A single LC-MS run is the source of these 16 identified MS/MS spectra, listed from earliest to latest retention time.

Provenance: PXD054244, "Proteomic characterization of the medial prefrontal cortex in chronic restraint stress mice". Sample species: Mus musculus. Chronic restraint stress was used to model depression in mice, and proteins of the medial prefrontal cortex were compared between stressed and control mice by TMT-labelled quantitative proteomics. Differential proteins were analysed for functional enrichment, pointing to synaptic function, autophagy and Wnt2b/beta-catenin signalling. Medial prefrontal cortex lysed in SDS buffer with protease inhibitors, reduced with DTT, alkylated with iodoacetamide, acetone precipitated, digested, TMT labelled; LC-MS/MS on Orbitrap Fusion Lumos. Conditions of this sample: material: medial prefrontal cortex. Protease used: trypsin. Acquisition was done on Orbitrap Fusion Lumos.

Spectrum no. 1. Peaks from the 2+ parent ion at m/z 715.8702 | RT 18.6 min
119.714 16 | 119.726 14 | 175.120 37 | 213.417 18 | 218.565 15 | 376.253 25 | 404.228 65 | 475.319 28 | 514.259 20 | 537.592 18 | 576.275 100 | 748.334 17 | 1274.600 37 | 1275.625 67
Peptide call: [TMTpro]-AVAHGDGDTQR
Match confidence: 99%
Modified residues: a TMTpro tag on the N-terminus
Chemical formula: C52[13C]7H96N18[15N]2O21
Precursor mass error: +1.7 ppm
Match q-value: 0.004
Species: Mus musculus
Measured neutral mass: 1429.726 Da
Explained peaks: {"576.275": "y5", "404.228": "y3", "175.120": "y1", "475.319": "b2", "376.253": "b1", "514.259": "b8 2+", "748.334": "y7"}

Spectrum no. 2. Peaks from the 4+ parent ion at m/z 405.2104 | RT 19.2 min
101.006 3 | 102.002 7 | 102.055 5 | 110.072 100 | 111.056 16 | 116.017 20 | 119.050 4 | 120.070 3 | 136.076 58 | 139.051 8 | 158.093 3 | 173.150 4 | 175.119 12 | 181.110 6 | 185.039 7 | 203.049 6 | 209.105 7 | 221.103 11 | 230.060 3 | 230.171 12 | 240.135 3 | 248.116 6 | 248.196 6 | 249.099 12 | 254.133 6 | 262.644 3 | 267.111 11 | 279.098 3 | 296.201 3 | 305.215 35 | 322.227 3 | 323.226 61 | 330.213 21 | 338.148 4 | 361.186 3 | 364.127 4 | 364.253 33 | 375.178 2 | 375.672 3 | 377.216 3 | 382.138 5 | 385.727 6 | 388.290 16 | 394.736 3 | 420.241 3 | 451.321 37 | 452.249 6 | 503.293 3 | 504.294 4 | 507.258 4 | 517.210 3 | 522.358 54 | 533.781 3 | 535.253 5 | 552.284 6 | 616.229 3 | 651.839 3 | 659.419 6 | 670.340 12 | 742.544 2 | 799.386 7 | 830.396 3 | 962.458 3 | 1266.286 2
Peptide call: [TMTpro]-C[Carbamidomethyl]SYDEHAK[TMTpro]
Match confidence: 99%
Modified residues: a TMTpro tag on the N-terminus, carbamidomethylation on C1 and a TMTpro tag on K8
Chemical formula: C57[13C]14H110N14[15N]4O22S
Precursor mass error: +0.7 ppm
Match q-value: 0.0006
Species: Mus musculus
Measured neutral mass: 1616.812 Da
Explained peaks: {"110.072": "immonium H", "136.076": "immonium Y", "522.358": "y2", "451.321": "y1", "305.215": "whole tag", "330.213": "y3 2+", "249.099": "internal EH-H2O", "267.111": "internal EH", "209.105": "internal HA", "659.419": "y3", "452.249": "y5 2+", "552.284": "b2", "385.727": "y4-H2O 2+", "181.110": "internal HA-CO", "102.055": "immonium E", "382.138": "internal DEH", "364.127": "internal DEH-H2O", "338.148": "internal EHA", "533.781": "y6 2+", "279.098": "internal YD", "394.736": "y4 2+"}

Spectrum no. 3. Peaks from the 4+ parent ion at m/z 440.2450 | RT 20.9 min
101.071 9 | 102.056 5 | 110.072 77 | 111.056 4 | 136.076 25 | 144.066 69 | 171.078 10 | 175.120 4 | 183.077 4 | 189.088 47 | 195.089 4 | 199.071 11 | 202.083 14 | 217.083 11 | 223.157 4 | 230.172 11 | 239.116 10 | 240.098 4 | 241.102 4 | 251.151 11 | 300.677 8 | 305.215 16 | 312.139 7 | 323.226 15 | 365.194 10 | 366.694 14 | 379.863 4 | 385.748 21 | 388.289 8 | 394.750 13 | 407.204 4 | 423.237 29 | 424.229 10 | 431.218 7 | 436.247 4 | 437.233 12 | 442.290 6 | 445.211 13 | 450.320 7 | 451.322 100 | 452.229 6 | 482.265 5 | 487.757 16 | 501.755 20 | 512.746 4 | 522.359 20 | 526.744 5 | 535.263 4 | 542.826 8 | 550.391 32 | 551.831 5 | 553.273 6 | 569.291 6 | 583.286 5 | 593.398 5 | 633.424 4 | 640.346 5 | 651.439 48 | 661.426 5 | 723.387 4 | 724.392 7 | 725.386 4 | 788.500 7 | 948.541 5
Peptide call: [TMTpro]-LC[Carbamidomethyl]TGHEYAAK[TMTpro]
Match confidence: 98%
Modified residues: a TMTpro tag on the N-terminus, carbamidomethylation on C2 and a TMTpro tag on K10
Chemical formula: C65[13C]14H126N16[15N]4O22S
Precursor mass error: +4.6 ppm
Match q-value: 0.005
Species: Mus musculus
Measured neutral mass: 1756.951 Da
Explained peaks: {"451.322": "y1", "110.072": "immonium H", "136.076": "immonium Y", "501.755": "b6 2+", "522.359": "y2", "305.215": "whole tag", "437.233": "b5 2+", "102.056": "immonium E", "583.286": "b7 2+", "593.398": "y3"}

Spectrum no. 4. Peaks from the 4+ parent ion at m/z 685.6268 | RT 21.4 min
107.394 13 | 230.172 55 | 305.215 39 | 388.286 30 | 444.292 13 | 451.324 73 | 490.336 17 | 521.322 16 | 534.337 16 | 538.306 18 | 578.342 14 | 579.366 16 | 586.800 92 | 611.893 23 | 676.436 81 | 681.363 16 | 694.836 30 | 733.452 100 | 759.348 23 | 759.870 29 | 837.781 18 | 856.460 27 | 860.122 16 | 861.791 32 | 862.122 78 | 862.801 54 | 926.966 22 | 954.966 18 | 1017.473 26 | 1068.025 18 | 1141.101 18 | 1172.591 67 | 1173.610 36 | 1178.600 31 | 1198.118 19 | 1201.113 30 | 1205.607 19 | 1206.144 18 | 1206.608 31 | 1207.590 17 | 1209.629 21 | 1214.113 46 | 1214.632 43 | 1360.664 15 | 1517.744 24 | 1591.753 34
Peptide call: [TMTpro]-RYTSSSADSEEGK[TMTpro]GPQK[TMTpro]
Match confidence: 90%
Modified residues: a TMTpro tag on the N-terminus, a TMTpro tag on K13 and a TMTpro tag on K17
Chemical formula: C98[13C]21H194N26[15N]6O40
Precursor mass error: +4.5 ppm
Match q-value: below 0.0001
Species: Mus musculus
Measured neutral mass: 2738.478 Da
Explained peaks: {"733.452": "y4", "586.800": "b8 2+", "676.436": "y3", "451.324": "y1", "1172.591": "b8", "305.215": "whole tag", "694.836": "b10 2+", "759.348": "b11 2+", "611.893": "y6 2+", "681.363": "prec-NH3 4+"}

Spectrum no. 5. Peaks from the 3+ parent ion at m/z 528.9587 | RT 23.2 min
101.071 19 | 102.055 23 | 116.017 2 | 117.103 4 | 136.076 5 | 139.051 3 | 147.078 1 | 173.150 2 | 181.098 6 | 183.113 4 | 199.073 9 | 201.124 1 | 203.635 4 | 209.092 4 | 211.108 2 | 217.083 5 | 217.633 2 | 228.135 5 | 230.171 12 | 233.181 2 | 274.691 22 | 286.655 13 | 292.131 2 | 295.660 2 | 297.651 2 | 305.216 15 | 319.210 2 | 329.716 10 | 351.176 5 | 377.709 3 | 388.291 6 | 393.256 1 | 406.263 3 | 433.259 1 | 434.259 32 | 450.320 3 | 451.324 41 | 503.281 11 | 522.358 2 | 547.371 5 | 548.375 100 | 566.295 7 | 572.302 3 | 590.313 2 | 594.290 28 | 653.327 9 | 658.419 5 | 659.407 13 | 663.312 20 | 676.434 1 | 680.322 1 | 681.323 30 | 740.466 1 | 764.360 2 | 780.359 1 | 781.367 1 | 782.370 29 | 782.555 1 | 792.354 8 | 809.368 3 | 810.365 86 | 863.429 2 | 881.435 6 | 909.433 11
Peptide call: [TMTpro]-EC[Carbamidomethyl]SEVQPK[TMTpro]
Match confidence: 99%
Modified residues: a TMTpro tag on the N-terminus, carbamidomethylation on C2 and a TMTpro tag on K8
Chemical formula: C55[13C]14H115N13[15N]4O22S
Precursor mass error: +4.3 ppm
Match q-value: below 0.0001
Species: Mus musculus
Measured neutral mass: 1583.854 Da
Explained peaks: {"548.375": "y2", "810.365": "b4", "451.324": "y1", "434.259": "b1", "681.323": "b3", "782.370": "a4", "594.290": "b2", "102.055": "immonium E", "274.691": "y2 2+", "663.312": "b3-H2O", "101.071": "immonium Q", "305.216": "whole tag", "659.407": "y3-NH3", "909.433": "b5", "653.327": "a3", "199.073": "internal SE-H2O", "792.354": "b4-H2O", "566.295": "a2", "881.435": "a5", "217.083": "internal SE", "658.419": "y3-H2O", "228.135": "internal VQ", "406.263": "a1", "676.434": "y3"}

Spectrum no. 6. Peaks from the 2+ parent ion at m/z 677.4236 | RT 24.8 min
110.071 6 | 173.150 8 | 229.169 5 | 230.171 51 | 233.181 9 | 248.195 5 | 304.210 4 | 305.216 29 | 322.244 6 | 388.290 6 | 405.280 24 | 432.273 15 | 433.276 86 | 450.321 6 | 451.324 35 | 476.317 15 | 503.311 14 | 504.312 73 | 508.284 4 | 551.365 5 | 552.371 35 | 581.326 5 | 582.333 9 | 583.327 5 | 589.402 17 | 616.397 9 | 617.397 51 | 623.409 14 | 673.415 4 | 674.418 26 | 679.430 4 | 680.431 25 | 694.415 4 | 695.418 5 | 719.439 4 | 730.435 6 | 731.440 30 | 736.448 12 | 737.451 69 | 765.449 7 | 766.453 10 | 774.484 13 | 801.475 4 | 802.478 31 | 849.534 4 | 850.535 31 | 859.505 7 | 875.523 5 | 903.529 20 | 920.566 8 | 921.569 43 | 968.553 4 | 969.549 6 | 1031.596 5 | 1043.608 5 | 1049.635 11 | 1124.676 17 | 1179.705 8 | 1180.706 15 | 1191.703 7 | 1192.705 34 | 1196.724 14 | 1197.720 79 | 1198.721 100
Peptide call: [TMTpro]-QALGGATK[TMTpro]
Match confidence: 99%
Modified residues: a TMTpro tag on the N-terminus and a TMTpro tag on K8
Chemical formula: C47[13C]14H106N12[15N]4O17
Precursor mass error: +4.0 ppm
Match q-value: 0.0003
Measured neutral mass: 1352.833 Da
Explained peaks: {"433.276": "b1", "504.312": "b2", "737.451": "y5", "617.397": "b3", "921.569": "y7", "552.371": "y2", "451.324": "y1", "802.478": "b6", "850.535": "y6", "731.440": "b5", "305.216": "whole tag", "674.418": "b4", "680.431": "y4", "405.280": "a1", "903.529": "b7", "589.402": "a3", "476.317": "a2", "623.409": "y3", "774.484": "a6", "719.439": "y5-H2O"}

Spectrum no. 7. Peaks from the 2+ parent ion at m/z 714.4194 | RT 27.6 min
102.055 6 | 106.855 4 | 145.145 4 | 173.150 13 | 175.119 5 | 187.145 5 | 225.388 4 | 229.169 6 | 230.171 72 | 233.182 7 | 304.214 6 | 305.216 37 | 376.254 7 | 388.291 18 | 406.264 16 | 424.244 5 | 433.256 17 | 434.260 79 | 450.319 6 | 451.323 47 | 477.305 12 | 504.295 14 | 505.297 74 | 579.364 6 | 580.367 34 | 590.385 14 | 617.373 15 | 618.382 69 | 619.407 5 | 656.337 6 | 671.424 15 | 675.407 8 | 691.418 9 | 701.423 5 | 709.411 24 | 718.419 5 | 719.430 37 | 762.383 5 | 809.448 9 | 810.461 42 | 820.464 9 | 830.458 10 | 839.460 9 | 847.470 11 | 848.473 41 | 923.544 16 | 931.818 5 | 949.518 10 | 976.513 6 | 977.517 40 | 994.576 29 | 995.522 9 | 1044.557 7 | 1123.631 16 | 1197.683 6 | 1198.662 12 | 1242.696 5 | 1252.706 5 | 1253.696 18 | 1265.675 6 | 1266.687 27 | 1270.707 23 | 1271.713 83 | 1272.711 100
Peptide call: [TMTpro]-EALTEEK[TMTpro]
Match confidence: 99%
Modified residues: a TMTpro tag on the N-terminus and a TMTpro tag on K7
Chemical formula: C50[13C]14H108N10[15N]4O21
Precursor mass error: +5.5 ppm
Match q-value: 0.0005
Species: Mus musculus
Measured neutral mass: 1426.824 Da
Explained peaks: {"434.260": "b1", "505.297": "b2", "618.382": "b3", "451.323": "y1", "810.461": "y4", "848.473": "b5", "977.517": "b6", "305.216": "whole tag", "719.430": "b4", "580.367": "y2", "994.576": "y6", "709.411": "y3", "923.544": "y5", "406.264": "a1", "590.385": "a3", "477.305": "a2", "830.458": "b5-H2O", "949.518": "a6", "102.055": "immonium E", "701.423": "b4-H2O"}

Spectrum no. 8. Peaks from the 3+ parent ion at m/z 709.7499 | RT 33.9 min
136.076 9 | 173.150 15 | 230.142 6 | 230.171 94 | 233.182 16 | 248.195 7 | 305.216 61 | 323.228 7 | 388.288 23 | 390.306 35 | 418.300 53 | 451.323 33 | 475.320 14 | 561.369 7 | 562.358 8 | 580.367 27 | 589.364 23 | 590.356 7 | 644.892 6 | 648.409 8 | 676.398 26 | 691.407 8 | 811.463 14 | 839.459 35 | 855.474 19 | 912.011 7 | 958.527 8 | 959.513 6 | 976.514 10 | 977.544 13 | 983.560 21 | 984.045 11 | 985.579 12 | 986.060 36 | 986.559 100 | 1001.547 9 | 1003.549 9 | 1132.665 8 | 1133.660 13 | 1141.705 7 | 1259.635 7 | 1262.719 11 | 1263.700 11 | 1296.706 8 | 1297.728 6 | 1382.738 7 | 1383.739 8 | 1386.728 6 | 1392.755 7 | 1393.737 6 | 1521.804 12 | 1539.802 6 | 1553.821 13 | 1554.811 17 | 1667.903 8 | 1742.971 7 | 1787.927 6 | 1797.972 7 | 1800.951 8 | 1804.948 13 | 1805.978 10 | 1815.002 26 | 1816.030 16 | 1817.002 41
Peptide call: [TMTpro]-IGNSYFK[TMTpro]EEK[TMTpro]
Match confidence: 99%
Modified residues: a TMTpro tag on the N-terminus, a TMTpro tag on K7 and a TMTpro tag on K10
Chemical formula: C79[13C]21H158N16[15N]6O27
Precursor mass error: +4.0 ppm
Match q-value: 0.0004
Species: Mus musculus
Measured neutral mass: 2126.228 Da
Explained peaks: {"305.216": "whole tag", "418.300": "b1", "390.306": "a1", "839.459": "b5", "451.323": "y1", "580.367": "y2", "676.398": "b4", "589.364": "b3", "855.474": "y9 2+", "811.463": "a5", "475.320": "b2", "136.076": "immonium Y", "691.407": "y3-H2O", "562.358": "y2-H2O", "1141.705": "y4", "561.369": "a3", "644.892": "y5 2+"}

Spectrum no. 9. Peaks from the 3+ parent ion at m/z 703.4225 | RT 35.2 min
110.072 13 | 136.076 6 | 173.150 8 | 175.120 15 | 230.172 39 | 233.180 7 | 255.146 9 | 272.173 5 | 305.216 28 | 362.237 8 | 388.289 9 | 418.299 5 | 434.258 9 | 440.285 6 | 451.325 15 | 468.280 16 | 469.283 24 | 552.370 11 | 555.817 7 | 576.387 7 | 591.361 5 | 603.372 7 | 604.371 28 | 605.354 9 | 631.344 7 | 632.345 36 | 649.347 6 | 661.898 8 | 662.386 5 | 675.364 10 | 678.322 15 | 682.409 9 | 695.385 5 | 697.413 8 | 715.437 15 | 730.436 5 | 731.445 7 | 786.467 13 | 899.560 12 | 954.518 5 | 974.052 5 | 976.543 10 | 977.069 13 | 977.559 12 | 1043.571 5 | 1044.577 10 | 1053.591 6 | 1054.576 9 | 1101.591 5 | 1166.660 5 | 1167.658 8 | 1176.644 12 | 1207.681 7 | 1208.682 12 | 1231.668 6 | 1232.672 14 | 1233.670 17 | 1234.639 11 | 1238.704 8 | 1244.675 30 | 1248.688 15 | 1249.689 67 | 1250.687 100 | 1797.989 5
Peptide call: [TMTpro]-EEDK[TMTpro]VLAYTK[TMTpro]
Match confidence: 90%
Modified residues: a TMTpro tag on the N-terminus, a TMTpro tag on K4 and a TMTpro tag on K10
Chemical formula: C77[13C]21H161N15[15N]6O28
Precursor mass error: +5.2 ppm
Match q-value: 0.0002
Species: Mus musculus
Measured neutral mass: 2107.246 Da
Explained peaks: {"305.216": "whole tag", "451.325": "y1", "678.322": "b3", "715.437": "y3", "786.467": "y4", "899.560": "y5", "552.370": "y2", "434.258": "b1", "605.354": "b5 2+", "697.413": "b7 2+", "661.898": "b6 2+", "555.817": "b4 2+", "136.076": "immonium Y"}

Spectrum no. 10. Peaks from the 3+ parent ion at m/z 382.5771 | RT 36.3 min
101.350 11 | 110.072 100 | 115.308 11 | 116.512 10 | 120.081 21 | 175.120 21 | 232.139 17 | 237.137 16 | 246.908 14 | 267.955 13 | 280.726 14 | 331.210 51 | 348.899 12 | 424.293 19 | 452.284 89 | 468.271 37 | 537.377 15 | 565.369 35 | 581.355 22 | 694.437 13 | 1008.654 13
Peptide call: [TMTpro]-FLIHVGR
Match confidence: 99%
Modified residues: a TMTpro tag on the N-terminus
Chemical formula: C48[13C]7H89N13[15N]2O11
Precursor mass error: +4.6 ppm
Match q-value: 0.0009
Species: Mus musculus
Measured neutral mass: 1144.709 Da
Explained peaks: {"110.072": "immonium H", "452.284": "b1", "331.210": "y3", "468.271": "y4", "565.369": "b2", "581.355": "y5", "120.081": "immonium F", "175.120": "y1", "424.293": "a1", "232.139": "y2", "237.137": "internal HV", "537.377": "a2", "694.437": "y6"}

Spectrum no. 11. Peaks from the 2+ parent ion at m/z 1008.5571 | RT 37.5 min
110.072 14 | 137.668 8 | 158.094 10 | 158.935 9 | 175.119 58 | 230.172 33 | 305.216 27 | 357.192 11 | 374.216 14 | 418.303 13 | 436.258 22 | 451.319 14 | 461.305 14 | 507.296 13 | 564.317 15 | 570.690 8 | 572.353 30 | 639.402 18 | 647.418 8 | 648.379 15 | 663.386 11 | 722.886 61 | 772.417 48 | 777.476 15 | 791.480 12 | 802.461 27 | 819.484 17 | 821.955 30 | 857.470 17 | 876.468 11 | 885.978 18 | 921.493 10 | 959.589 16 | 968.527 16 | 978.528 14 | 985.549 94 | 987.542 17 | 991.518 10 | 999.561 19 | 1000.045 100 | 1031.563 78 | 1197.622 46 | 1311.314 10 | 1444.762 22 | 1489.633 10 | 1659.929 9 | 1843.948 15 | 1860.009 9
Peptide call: [TMTpro]-MAGVRPDNVAEVVAGAR
Match confidence: 99%
Modified residues: a TMTpro tag on the N-terminus
Chemical formula: C79[13C]7H147N25[15N]2O26S
Precursor mass error: +4.4 ppm
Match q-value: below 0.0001
Species: Mus musculus
Measured neutral mass: 2015.100 Da
Explained peaks: {"1000.045": "prec-NH3 2+", "985.549": "y10", "1031.563": "b7", "722.886": "b11 2+", "175.119": "y1", "1197.622": "y12", "821.955": "b13 2+", "572.353": "y6", "802.461": "b5-NH3", "305.216": "whole tag", "1444.762": "b11", "436.258": "b1", "999.561": "prec-H2O 2+", "885.978": "b15 2+", "819.484": "b5", "857.470": "b14 2+", "968.527": "y10-NH3", "564.317": "b3", "374.216": "y4", "507.296": "b2", "663.386": "b4", "357.192": "y4-NH3", "158.094": "y1-NH3", "921.493": "b16 2+"}

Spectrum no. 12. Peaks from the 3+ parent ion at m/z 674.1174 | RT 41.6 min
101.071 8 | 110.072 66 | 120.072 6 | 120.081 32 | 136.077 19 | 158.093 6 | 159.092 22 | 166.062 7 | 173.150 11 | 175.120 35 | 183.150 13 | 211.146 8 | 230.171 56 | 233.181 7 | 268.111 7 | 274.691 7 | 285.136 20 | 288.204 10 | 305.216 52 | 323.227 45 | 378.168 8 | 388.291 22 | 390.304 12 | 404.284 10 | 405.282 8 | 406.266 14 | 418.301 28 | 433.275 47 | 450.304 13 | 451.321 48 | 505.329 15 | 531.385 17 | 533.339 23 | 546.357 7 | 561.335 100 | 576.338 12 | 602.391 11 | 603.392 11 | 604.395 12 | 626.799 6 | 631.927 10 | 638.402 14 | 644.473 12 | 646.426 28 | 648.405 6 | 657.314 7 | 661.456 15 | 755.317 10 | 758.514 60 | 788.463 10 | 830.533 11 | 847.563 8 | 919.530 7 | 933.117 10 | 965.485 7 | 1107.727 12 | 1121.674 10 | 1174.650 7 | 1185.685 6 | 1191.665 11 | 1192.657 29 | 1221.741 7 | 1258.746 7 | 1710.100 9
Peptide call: [TMTpro]-LLLGEK[TMTpro]PPLK[TMTpro]
Match confidence: 99%
Modified residues: a TMTpro tag on the N-terminus, a TMTpro tag on K6 and a TMTpro tag on K10
Chemical formula: C77[13C]21H169N15[15N]6O22
Precursor mass error: +1.3 ppm
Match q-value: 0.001
Species: Mus musculus
Measured neutral mass: 2019.330 Da
Explained peaks: {"758.514": "y4", "305.216": "whole tag", "451.321": "y1", "418.301": "b1", "531.385": "b2", "661.456": "y3", "644.473": "b3", "390.304": "a1", "830.533": "b5", "631.927": "b6 2+"}

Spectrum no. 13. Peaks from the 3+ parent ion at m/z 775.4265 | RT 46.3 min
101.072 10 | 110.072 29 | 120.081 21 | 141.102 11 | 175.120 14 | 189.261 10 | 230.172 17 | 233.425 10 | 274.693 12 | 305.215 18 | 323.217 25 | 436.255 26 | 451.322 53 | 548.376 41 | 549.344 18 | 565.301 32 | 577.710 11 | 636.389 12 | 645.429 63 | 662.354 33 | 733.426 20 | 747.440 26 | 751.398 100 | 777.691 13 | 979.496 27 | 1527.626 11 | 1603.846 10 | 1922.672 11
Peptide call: [TMTpro]-MLSDPMSQSVADLPPK[TMTpro]
Match confidence: 90%
Modified residues: a TMTpro tag on the N-terminus and a TMTpro tag on K16
Chemical formula: C89[13C]14H172N20[15N]4O31S2
Precursor mass error: +7.0 ppm
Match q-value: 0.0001
Species: Mus musculus
Measured neutral mass: 2323.258 Da
Explained peaks: {"751.398": "b4", "645.429": "y3", "451.322": "y1", "548.376": "y2", "979.496": "b6", "436.255": "b1", "323.217": "y3 2+", "549.344": "b2", "305.215": "whole tag", "274.693": "y2 2+", "101.072": "immonium Q"}

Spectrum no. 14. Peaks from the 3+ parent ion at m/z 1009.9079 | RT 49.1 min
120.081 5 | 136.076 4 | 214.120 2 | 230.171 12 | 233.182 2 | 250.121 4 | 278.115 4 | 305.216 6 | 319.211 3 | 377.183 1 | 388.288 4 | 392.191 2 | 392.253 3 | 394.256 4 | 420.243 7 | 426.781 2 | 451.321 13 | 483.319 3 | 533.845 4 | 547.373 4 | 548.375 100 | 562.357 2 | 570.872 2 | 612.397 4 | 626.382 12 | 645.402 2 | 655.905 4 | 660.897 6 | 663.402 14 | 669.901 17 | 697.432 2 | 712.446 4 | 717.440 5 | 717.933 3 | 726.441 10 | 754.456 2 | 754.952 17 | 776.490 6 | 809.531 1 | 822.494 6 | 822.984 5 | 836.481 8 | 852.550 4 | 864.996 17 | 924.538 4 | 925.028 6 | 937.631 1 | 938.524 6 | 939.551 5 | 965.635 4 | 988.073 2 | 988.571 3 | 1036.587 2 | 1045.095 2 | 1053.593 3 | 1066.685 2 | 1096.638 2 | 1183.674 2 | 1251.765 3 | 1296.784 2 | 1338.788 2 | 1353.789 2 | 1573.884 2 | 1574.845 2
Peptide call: [TMTpro]-DK[TMTpro]ITGQSLGYGFVNYIDPK[TMTpro]
Match confidence: 99%
Modified residues: a TMTpro tag on the N-terminus, a TMTpro tag on K2 and a TMTpro tag on K19
Chemical formula: C121[13C]21H222N26[15N]6O39
Precursor mass error: +4.0 ppm
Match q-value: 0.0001
Measured neutral mass: 3026.702 Da
Explained peaks: {"548.375": "y2", "864.996": "b11 2+", "669.901": "b7 2+", "754.952": "b9 2+", "663.402": "y3", "451.321": "y1", "626.382": "b6 2+", "726.441": "b8 2+", "836.481": "b10 2+", "420.243": "b1", "938.524": "b12 2+", "305.216": "whole tag", "660.897": "b7-H2O 2+", "776.490": "y4", "120.081": "immonium F", "717.440": "b8-H2O 2+", "939.551": "y5", "136.076": "immonium Y", "852.550": "b2", "278.115": "internal NY", "965.635": "b3", "533.845": "b4 2+", "250.121": "internal NY-CO", "1251.765": "b6", "392.253": "a1", "717.933": "b8-NH3 2+", "483.319": "b3 2+", "1053.593": "y6", "988.571": "b13 2+ iso1", "562.357": "b5 2+", "426.781": "b2 2+", "645.402": "y3-H2O", "1045.095": "b14 2+", "988.073": "b13 2+", "1338.788": "b7", "214.120": "internal VN", "1066.685": "b4", "1036.587": "b14-NH3 2+", "937.631": "a3", "377.183": "internal VNY"}

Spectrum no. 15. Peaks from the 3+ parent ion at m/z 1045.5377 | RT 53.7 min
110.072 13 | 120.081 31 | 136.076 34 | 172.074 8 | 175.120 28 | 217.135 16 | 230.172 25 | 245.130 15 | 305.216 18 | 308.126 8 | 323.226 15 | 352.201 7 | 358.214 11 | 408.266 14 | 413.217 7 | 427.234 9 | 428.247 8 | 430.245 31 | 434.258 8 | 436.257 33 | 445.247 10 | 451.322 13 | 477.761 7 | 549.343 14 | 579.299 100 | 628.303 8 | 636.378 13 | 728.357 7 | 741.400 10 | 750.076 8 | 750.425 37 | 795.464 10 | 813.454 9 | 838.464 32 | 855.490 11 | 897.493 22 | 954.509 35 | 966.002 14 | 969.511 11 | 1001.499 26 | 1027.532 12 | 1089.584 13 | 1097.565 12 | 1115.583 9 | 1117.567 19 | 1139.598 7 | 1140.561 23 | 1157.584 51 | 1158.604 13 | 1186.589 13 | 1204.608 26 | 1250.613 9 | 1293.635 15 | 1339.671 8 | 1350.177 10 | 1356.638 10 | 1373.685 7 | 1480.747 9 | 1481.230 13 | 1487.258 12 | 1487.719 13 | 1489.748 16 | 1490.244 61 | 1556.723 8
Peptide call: [TMTpro]-MLSGGFGYSPFLSITDGNMPATRPASR
Match confidence: 99%
Modified residues: a TMTpro tag on the N-terminus
Chemical formula: C132[13C]7H217N35[15N]2O41S2
Precursor mass error: +8.4 ppm
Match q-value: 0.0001
Species: Mus musculus
Measured neutral mass: 3133.591 Da
Explained peaks: {"579.299": "y11 2+", "1157.584": "y11", "750.425": "b5", "954.509": "b7", "136.076": "immonium Y", "436.257": "b1", "838.464": "y8-NH3", "430.245": "y4", "120.081": "immonium F", "175.120": "y1", "1204.608": "b9", "1140.561": "y11-NH3", "897.493": "b6", "1117.567": "b8", "305.216": "whole tag", "245.130": "y2-NH3", "1293.635": "y25 2+", "966.002": "y18 2+", "549.343": "b2", "408.266": "a1", "636.378": "b3", "1089.584": "a8", "1186.589": "b9-H2O", "969.511": "y9-NH3", "358.214": "internal PFL", "855.490": "y8", "1356.638": "y13-NH3", "1350.177": "y26 2+", "741.400": "y7-NH3", "445.247": "internal SPFL", "1480.747": "b26 2+", "428.247": "y8 2+", "172.074": "internal GN", "628.303": "y12-NH3 2+", "308.126": "internal GYS", "1139.598": "y11-H2O", "413.217": "y4-NH3", "1373.685": "y13"}

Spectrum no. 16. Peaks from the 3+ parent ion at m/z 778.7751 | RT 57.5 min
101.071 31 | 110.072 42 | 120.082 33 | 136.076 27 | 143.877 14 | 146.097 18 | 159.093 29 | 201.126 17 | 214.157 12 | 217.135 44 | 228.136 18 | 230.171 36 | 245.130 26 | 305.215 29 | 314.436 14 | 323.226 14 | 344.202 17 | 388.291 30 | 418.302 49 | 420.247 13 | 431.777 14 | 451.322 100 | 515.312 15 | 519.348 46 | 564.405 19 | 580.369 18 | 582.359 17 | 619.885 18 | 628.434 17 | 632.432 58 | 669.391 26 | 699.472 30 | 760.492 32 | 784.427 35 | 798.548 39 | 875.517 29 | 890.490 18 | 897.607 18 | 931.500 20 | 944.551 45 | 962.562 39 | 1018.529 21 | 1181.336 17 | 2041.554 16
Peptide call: [TMTpro]-LTLQDSLQISFDSMK[TMTpro]
Match confidence: 90%
Modified residues: a TMTpro tag on the N-terminus and a TMTpro tag on K15
Chemical formula: C91[13C]14H174N20[15N]4O32S
Precursor mass error: +10.1 ppm
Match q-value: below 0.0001
Species: Mus musculus
Measured neutral mass: 2333.303 Da
Explained peaks: {"451.322": "y1", "632.432": "b3", "418.302": "b1", "519.348": "b2", "944.551": "b6-H2O", "962.562": "b6", "784.427": "y4", "120.082": "immonium F", "760.492": "b4", "101.071": "immonium Q", "305.215": "whole tag", "875.517": "b5", "669.391": "y3", "1018.529": "y6", "931.500": "y5", "582.359": "y2", "201.126": "internal SL"}